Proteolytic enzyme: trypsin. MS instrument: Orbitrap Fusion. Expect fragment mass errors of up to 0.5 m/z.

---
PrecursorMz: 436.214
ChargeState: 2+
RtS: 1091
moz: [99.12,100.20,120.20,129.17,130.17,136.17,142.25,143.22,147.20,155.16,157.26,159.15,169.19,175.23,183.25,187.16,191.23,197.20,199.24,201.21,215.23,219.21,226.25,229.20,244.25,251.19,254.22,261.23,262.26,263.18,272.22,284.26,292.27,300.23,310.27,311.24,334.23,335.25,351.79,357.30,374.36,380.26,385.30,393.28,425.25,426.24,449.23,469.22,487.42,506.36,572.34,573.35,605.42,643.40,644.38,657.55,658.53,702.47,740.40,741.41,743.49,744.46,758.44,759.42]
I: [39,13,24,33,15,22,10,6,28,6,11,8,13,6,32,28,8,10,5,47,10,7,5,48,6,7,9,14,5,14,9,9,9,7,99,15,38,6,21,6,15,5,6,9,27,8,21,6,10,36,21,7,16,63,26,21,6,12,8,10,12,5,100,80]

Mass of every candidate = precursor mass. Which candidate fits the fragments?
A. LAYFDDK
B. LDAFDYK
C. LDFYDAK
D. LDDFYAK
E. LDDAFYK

B; LDAFDYK. Ion types: b and y; matched: 3 for A, 8 for B, 4 for C, 4 for D and 5 for E.

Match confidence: 99%
Fragment ions: 147.20 (y1) | 310.27 (y2) | 425.25 (y3) | 572.34 (y4) | 643.40 (y5) | 758.44 (y6) | 229.20 (b2) | 300.23 (b3) | 129.17 (y1-H2O) | 292.27 (y2-H2O) | 740.40 (y6-H2O) | 741.41 (y6-NH3) | 201.21 (a2) | 272.22 (a3) | 120.20 (imm(F)) | 136.17 (imm(Y)) | 426.24 (y3 13C) | 573.35 (y4 13C) | 644.38 (y5 13C)